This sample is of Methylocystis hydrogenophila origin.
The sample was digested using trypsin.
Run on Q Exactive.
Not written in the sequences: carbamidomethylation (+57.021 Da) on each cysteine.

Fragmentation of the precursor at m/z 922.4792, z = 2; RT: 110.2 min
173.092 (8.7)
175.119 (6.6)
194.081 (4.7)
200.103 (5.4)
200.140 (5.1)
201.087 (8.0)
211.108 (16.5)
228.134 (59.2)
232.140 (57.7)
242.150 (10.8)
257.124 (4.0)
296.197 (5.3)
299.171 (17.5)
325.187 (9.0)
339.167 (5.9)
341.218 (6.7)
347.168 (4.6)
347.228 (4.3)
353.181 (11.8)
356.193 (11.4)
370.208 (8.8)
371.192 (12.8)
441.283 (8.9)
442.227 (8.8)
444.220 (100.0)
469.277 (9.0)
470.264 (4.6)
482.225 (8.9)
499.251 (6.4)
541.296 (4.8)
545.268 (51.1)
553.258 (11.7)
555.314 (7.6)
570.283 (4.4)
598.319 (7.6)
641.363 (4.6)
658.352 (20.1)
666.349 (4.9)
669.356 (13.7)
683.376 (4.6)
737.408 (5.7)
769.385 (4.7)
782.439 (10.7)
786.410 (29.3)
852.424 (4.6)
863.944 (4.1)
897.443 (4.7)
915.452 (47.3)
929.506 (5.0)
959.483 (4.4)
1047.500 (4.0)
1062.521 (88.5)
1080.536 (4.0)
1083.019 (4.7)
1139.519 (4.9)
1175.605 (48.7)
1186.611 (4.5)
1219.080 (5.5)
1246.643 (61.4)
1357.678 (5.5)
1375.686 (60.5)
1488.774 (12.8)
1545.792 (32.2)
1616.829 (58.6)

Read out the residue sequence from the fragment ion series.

With a charge of 2+, the precursor at m/z 922.4792 amounts to 1842.944 Da as a neutral molecule.

Beginning at water plus a proton (19.018), read the y ions from the C-terminus:
y1 175.119: +156.101 = R
y2 232.140: +57.021 = G
y3 347.168: +115.028 = D
y4 444.220: +97.052 = P
y5 545.268: +101.048 = T
y6 658.352: +113.084 = L/I
y7 786.410: +128.058 = Q
y8 915.452: +129.042 = E
y9 1062.521: +147.069 = F
y10 1175.605: +113.084 = L/I
y11 1246.643: +71.038 = A
y12 1375.686: +129.043 = E
y13 1488.774: +113.088 = L/I
y14 1545.792: +57.018 = G
y15 1616.829: +71.037 = A
Subtracting the last y ion from MH+: 227.12 = possibly A + R, or L/I + N, or Q + V

b series, N-terminal residue first, counted from a proton (1.007):
b2 228.134: +227.127 = possibly A + R, or L/I + N, or Q + V
b3 299.171: +71.037 = A
b4 356.193: +57.022 = G
b5 469.277: +113.084 = L/I
b6 598.319: +129.042 = E
b7 669.356: +71.037 = A
b8 782.439: +113.083 = L/I
b9 929.506: +147.067 = F
b11 1186.611: +257.105 = possibly A + W, or E + Q

Combined: <gap 227.127>AGLEALFEQLTPDGR. These steps give only the mass of each gap. Each L may be isoleucine.

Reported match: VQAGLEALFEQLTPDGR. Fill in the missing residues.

VQ accounts for the 227.127 gap (calc. 227.127).
Peptide mass: 1842.948 Da (calculated).

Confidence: confident
Marked peaks:
ion	m/z
y4	444.220
y9	1062.521
y11	1246.643
y12	1375.686
b2	228.134
y15	1616.829
y2	232.140
y5	545.268
y10	1175.605
y8	915.452
y14	1545.792
y7	786.410
y6	658.352
b3	299.171
b2-NH3	211.108
b7	669.356
y13	1488.774
int(EQL)	371.192
int(EQL-H2O)	353.181
b4	356.193
int(QL)	242.150
b8	782.439
b5	469.277
a5	441.283
int(QAGL)	370.208
int(EA-CO)	173.092
int(EA)	201.087
b6	598.319
y1	175.119
b4-NH3	339.167
y12-H2O	1357.678
int(QA)	200.103
a2	200.140
b9	929.506
y8-H2O	897.443
y7-NH3	769.385
y3	347.168
a7	641.363
b11	1186.611
y16-H2O++	863.944
int(QAG)	257.124